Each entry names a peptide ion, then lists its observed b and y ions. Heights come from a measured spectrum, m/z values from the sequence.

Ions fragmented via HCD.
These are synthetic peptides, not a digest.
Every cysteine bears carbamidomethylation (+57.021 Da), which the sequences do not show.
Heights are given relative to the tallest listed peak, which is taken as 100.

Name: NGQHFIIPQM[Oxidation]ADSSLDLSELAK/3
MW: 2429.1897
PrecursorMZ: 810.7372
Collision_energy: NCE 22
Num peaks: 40
147.1128 1 y1
218.1499 1 y2
331.2340 1 y3
405.7165 1 b7++
437.1891 1 b4
454.2429 1 b8++
460.2766 1 y4
518.2722 2 b9++
547.3086 2 y5
584.2576 1 b5
591.7899 7 b10++
624.8195 1 y12++
627.3084 3 b11++
660.3926 1 y6
684.8219 2 b12++
697.3416 5 b6
698.3372 4 y13++
728.3379 2 b13++
771.8539 1 b14++
775.4196 5 y7
810.4257 100 b7
810.8929 69 y15++
828.3959 1 b15++
867.4349 2 y16++
885.9094 1 b16++
888.5037 3 y8
907.4785 1 b8
923.9770 1 y17++
942.4515 1 b17++
975.5357 3 y9
985.9675 1 b18++
1035.5370 2 b9
1050.4888 1 b19++
1062.5677 4 y10
1107.0308 1 b20++
1142.5493 1 b21++
1177.5947 5 y11
1182.5724 1 b10
1248.6318 4 y12
1395.6672 1 y13

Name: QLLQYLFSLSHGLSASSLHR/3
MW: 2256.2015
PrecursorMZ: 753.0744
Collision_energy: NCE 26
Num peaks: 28
175.1190 12 y1
242.1499 66 b2
355.2340 37 b3
425.2619 2 y3
464.2540 2 y9++
483.2926 7 b4
512.2939 2 y4
532.7834 8 y10++
576.2994 11 y11++
599.3260 8 y5
632.8415 10 y12++
646.3559 10 b5
670.3631 3 y6
676.3575 40 y13++
694.3721 2 b12++
749.8917 79 y14++
757.3951 22 y7
759.4399 3 b6
806.4337 76 y15++
870.4792 3 y8
873.4647 2 b16++
887.9654 100 y16++
927.5007 12 y9
951.9947 59 y17++
1008.5367 83 y18++
1064.5596 6 y10
1065.0787 9 y19++
1151.5916 3 y11

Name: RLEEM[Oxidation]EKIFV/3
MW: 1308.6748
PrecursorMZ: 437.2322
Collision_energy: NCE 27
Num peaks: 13
118.0863 100 y1
265.1547 28 y2
270.1924 12 b2
399.2350 27 b3
466.7289 17 b7++
506.3337 8 y4
523.2710 99 b8++
528.2776 41 b4
596.8052 53 b9++
635.3763 10 y5
675.3130 17 b5
804.3557 46 b6
932.4506 32 b7